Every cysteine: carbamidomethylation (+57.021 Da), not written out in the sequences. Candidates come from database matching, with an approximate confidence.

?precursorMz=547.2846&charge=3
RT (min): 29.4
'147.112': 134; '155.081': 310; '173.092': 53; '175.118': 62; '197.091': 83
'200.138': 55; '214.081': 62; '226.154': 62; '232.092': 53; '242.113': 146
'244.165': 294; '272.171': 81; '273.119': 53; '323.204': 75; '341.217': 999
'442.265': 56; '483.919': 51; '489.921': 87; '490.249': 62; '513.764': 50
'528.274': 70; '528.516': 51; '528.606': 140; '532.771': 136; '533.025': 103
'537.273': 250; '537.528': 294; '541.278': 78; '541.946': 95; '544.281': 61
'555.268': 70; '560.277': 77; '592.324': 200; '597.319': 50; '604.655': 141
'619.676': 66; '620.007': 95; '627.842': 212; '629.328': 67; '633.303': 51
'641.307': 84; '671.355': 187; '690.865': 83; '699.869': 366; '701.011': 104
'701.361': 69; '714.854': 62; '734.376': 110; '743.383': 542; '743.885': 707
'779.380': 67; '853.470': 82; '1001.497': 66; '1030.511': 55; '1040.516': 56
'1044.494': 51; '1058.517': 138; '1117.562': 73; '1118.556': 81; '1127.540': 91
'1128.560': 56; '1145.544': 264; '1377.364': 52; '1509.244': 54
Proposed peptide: GPSGSASSRPGVSATPPK [0.99]
Calculated monoisotopic mass: 1638.8325 Da | Precursor mass error: -0.4 ppm | Measured neutral mass: 1638.832 Da | Stretches of unproven order: S7-R9, P10-V12
Peak identities:
- 147.112: y1
- 244.165: y2
- 341.217: y3
- 442.265: y4
- 853.470: y9
- 592.324: y12++
- 627.842: y13++
- 671.355: y14++
- 699.869: y15++
- 743.383: y16++
- 528.274: y17+++
- 155.081: b2
- 242.113: b3
- 1040.516: b12
- 1127.540: b13
- 226.154: y2-H2O
- 323.204: y3-H2O
- 690.865: y15-H2O++
- 734.376: y16-H2O++
- 555.268: b13-H2O++
- 641.307: b15-H2O++
- 541.278: prec-H2O+++
- 173.092: int. AT
- 214.081: int. SGS-H2O
- 232.092: int. SGS
- 743.885: y16++ isotope

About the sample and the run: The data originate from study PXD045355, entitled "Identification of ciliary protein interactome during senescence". The material is from Homo sapiens. The study asks how the ciliary protein FBF1 moves from the ciliary base to the nucleus during senescence in stressed renal epithelial cells. BirA-based proximity labelling with FBF1 as bait (compared with BirA alone) was done in unirradiated cells and 10 days after ionizing radiation. APEX2 proximity labelling with CENEXIN1 (ODF2) as bait (compared with APEX2 alone) identified further interactors. Experimental condition: strain: RPTEC/TERT1; material: renal proximal tubular epithelial cells; genotype: APEX2 only; extract: streptavidin enrichment of biotinylated proteins. The sample was digested using trypsin. Mass spectrometer: Q Exactive.